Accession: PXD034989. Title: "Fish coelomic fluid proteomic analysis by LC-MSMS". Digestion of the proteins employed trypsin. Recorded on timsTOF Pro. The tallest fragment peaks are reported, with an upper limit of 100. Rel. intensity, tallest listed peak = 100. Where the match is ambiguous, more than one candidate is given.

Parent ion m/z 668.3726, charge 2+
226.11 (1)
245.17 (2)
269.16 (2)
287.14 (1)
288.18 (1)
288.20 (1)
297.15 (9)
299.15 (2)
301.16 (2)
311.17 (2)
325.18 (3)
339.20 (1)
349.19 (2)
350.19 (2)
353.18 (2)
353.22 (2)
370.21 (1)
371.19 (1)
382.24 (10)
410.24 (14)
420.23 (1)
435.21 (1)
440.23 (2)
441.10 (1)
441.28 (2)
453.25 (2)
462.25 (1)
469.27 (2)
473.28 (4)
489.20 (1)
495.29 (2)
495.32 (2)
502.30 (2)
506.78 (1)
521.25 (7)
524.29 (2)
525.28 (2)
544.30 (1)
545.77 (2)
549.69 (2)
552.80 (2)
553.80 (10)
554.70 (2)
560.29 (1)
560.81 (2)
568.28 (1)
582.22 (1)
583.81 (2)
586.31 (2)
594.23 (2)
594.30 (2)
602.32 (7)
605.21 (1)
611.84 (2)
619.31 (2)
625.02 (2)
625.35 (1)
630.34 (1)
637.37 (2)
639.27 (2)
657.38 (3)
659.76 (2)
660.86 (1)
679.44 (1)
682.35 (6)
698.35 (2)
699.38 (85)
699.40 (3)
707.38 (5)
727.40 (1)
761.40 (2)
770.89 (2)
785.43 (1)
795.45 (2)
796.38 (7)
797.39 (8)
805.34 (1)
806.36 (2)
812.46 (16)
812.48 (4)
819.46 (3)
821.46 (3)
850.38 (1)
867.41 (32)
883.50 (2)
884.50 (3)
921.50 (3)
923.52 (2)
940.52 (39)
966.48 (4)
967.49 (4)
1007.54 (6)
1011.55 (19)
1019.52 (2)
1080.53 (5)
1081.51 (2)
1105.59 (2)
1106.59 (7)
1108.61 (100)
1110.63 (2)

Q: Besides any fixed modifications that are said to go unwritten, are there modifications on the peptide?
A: No modifications to list.

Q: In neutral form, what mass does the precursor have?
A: 1334.731 Da, the result of (m/z minus 1.00728) times 2.

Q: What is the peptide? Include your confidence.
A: NIPAGALPEQGLR - confident, 99%

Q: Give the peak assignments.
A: 288.20: y2, 473.28: y4, 602.32: y5, 699.38: y6, 350.19: y6^2, 812.46: y7, 883.50: y8, 940.52: y9, 1011.55: y10, 1108.61: y11, 325.18: b3, 453.25: b5, 524.29: b6, 637.37: b7, 682.35: y6-NH3, 795.45: y7-NH3, 462.25: y9-NH3^2, 339.20: int. IPAG, 410.24: int. PAGAL, 884.50: y8 M+1

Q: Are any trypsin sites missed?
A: None were missed.

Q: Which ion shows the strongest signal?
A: Ion y11 is the peak at m/z 1108.61: the last 11 residues (PAGALPEQGLR), charge 1+.

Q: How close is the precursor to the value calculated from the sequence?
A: Calc. m/z 668.3726, error 0.0 ppm.

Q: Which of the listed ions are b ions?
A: b3, b5, b6 and b7.